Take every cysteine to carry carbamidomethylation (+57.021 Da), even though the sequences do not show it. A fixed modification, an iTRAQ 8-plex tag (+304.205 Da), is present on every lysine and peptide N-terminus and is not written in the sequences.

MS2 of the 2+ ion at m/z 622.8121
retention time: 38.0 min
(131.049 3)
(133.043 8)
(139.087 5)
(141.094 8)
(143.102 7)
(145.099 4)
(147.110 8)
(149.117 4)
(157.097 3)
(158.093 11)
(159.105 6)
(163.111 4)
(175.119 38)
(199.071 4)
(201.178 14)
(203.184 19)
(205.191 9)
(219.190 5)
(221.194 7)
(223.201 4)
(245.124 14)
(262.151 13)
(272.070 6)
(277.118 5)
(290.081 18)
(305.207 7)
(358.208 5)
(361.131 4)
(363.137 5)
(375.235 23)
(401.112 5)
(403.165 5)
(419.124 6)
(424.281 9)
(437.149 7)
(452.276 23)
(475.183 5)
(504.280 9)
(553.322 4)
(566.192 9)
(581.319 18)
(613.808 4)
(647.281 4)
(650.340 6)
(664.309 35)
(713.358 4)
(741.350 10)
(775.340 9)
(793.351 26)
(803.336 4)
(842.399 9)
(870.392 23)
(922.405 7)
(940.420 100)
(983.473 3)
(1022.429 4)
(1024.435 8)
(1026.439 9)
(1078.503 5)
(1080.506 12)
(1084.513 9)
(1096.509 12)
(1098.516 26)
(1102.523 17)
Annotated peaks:
* 175.12 = y1 +R
* 262.15 = y2 +S
* 375.24 = y3 +I
* 504.28 = y4 +E
* 664.31 = y5 +C
* 793.35 = y6 +E
* 452.28 = b1 +F
* 581.32 = b2 +E
* 741.35 = b3 +C
* 870.39 = b4 +E
* 983.47 = b5 +I
* 158.09 = y1-NH3
* 245.12 = y2-NH3
* 358.21 = y3-NH3
* 647.28 = y5-NH3
* 775.34 = y6-H2O
* 424.28 = a1
* 553.32 = a2
* 713.36 = a3
* 842.40 = a4
* 613.81 = precursor-H2O++
* 401.11 = int ECE-H2O
* 403.17 = int CEI
* 419.12 = int ECE
* 133.04 = Imm-C(cam)
Suggested sequence: FECEISR
ID confidence: very strong
PTMs: only the fixed ones
Error: -6.2 ppm
Bonds covered: 6 of 6

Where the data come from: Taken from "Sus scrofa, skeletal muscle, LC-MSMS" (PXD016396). In terms of species, the sample is from Sus scrofa domesticus. Recorded for this sample: run type: fraction series; strain: Duroc x Landrace x Large White crossbred; material: longissimus dorsi skeletal muscle; multiplexed diets: control (1.31% lysine), lysine deficiency (0.83% lysine), lysine rescue, pooled reference; fraction: 8. The protease here was trypsin. Acquisition: HCD on Orbitrap Fusion.